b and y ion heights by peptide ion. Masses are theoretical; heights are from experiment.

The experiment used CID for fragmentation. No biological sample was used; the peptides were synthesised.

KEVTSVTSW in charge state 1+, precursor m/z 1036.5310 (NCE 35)
292.129 : 1 y(2)
357.213 : 11 b(3)
393.177 : 4 y(3)
458.261 : 15 b(4)
492.245 : 5 y(4)
545.293 : 20 b(5)
579.277 : 3 y(5)
644.361 : 100 b(6)
680.325 : 6 y(6)
745.409 : 67 b(7)
779.393 : 9 y(7)
832.441 : 90 b(8)
908.436 : 4 y(8)

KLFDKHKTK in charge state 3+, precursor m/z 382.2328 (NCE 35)
147.113 : 2 y(1)
195.131 : 1 b(3) 2+
242.186 : 3 b(2)
248.160 : 29 y(2)
257.161 : 24 y(4) 2+
321.208 : 51 y(5) 2+
376.255 : 100 y(3)
389.255 : 4 b(3)
449.269 : 2 b(7) 2+
452.256 : 12 y(7) 2+
504.282 : 34 b(4)
508.798 : 33 y(8) 2+
513.314 : 20 y(4)
632.377 : 13 b(5)
769.436 : 1 b(6)

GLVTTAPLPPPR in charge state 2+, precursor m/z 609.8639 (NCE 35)
175.119 : 1 y(1)
270.181 : 2 b(3)
272.172 : 1 y(2)
338.711 : 1 y(6) 2+
369.224 : 3 y(3)
371.229 : 3 b(4)
374.229 : 1 y(7) 2+
424.753 : 1 y(8) 2+
466.277 : 45 y(4)
472.277 : 6 b(5)
475.277 : 3 y(9) 2+
524.811 : 31 y(10) 2+
543.314 : 50 b(6)
579.361 : 1 y(5)
581.353 : 5 y(11) 2+
640.366 : 1 b(7)
676.414 : 100 y(6)
747.451 : 17 y(7)
753.451 : 27 b(8)
848.499 : 8 y(8)
850.503 : 3 b(9)
947.556 : 1 b(10)
949.547 : 10 y(9)
1044.609 : 1 b(11)
1048.615 : 1 y(10)

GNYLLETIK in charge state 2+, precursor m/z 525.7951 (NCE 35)
172.072 : 11 b(2)
260.197 : 3 y(2)
335.135 : 39 b(3)
361.245 : 20 y(3)
440.263 : 20 y(7) 2+
448.219 : 58 b(4)
490.287 : 58 y(4)
561.303 : 26 b(5)
603.371 : 100 y(5)
690.346 : 8 b(6)
716.455 : 68 y(6)
791.393 : 3 b(7)
879.519 : 53 y(7)
904.477 : 8 b(8)
993.562 : 1 y(8)

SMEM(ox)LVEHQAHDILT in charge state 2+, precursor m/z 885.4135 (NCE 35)
346.234 : 1 y(3)
348.122 : 1 b(3)
399.211 : 1 y(7) 2+
461.261 : 1 y(4)
487.210 : 1 b(8) 2+
495.158 : 1 b(4)
532.262 : 1 y(9) 2+
551.239 : 1 b(9) 2+
598.320 : 3 y(5)
608.242 : 1 b(5)
638.338 : 1 y(11) 2+
655.287 : 8 b(11) 2+
669.357 : 1 y(6)
707.310 : 1 b(6)
711.856 : 1 y(12) 2+
776.377 : 1 y(13) 2+
797.415 : 2 y(7)
825.884 : 100 b(14) 2+
836.353 : 2 b(7)
841.897 : 1 y(14) 2+
934.474 : 2 y(8)
973.412 : 1 b(8)
1063.517 : 4 y(9)
1101.470 : 1 b(9)
1162.585 : 1 y(10)
1172.507 : 6 b(10)
1275.669 : 1 y(11)
1309.566 : 2 b(11)
1422.705 : 1 y(12)
1424.593 : 1 b(12)
1537.677 : 1 b(13)

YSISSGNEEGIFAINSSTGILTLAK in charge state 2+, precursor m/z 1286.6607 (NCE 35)
364.187 : 1 b(3)
432.282 : 5 y(4)
451.219 : 1 b(4)
538.251 : 1 b(5)
545.366 : 9 y(5)
595.272 : 1 b(6)
609.359 : 1 y(12) 2+
658.450 : 2 y(6)
709.315 : 1 b(7)
715.471 : 7 y(7)
718.411 : 1 y(14) 2+
803.464 : 2 y(16) 2+
816.519 : 7 y(8)
838.358 : 3 b(8)
903.551 : 14 y(9)
932.507 : 3 y(18) 2+
967.400 : 4 b(9)
989.528 : 2 y(19) 2+
990.583 : 21 y(10)
1024.422 : 3 b(10)
1061.555 : 3 y(21) 2+
1104.626 : 100 y(11)
1105.071 : 100 y(22) 2+
1137.506 : 13 b(11)
1161.613 : 8 y(23) 2+
1205.129 : 3 y(24) 2+
1217.710 : 45 y(12)
1288.747 : 4 y(13)
1355.611 : 8 b(13)
1435.816 : 94 y(14)
1468.695 : 12 b(14)
1548.900 : 10 y(15)
1582.738 : 7 b(15)
1605.921 : 39 y(16)
1669.770 : 5 b(16)
1734.964 : 21 y(17)
1756.802 : 1 b(17)
1857.850 : 1 b(18)
1864.006 : 8 y(18)
1914.872 : 1 b(19)
1978.049 : 3 y(19)

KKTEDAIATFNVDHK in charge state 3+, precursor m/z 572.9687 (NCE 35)
200.103 : 1 y(3) 2+
244.147 : 1 b(4) 2+
257.197 : 3 b(2)
284.172 : 18 y(2)
301.661 : 3 b(5) 2+
306.659 : 1 y(5) 2+
337.179 : 1 b(6) 2+
358.245 : 4 b(3)
380.193 : 30 y(6) 2+
393.721 : 16 b(7) 2+
399.199 : 10 y(3)
429.240 : 14 b(8) 2+
430.717 : 25 y(7) 2+
466.235 : 31 y(8) 2+
479.764 : 17 b(9) 2+
487.287 : 8 b(4)
498.267 : 14 y(4)
522.777 : 8 y(9) 2+
553.298 : 9 b(10) 2+
558.296 : 25 y(10) 2+
602.314 : 10 b(5)
610.320 : 6 b(11) 2+
612.310 : 28 y(5)
615.809 : 13 y(11) 2+
673.352 : 16 b(6)
680.331 : 7 y(12) 2+
717.367 : 27 b(13) 2+
730.854 : 49 y(13) 2+
759.378 : 34 y(6)
786.436 : 60 b(7)
794.902 : 100 y(14) 2+
857.473 : 14 b(8)
860.426 : 33 y(7)
931.463 : 24 y(8)
958.520 : 6 b(9)
1044.547 : 2 y(9)
1105.589 : 1 b(10)
1115.584 : 1 y(10)
1230.611 : 1 y(11)
1359.654 : 1 y(12)
1433.727 : 1 b(13)

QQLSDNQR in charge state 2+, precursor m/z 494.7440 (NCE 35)
175.119 : 18 y(1)
257.124 : 9 b(2)
303.178 : 13 y(2)
310.143 : 4 y(5) 2+
366.685 : 33 y(6) 2+
370.208 : 12 b(3)
417.220 : 39 y(3)
430.715 : 40 y(7) 2+
532.247 : 54 y(4)
572.267 : 16 b(5)
619.279 : 100 y(5)
686.310 : 3 b(6)
732.363 : 43 y(6)
814.369 : 11 b(7)
860.422 : 2 y(7)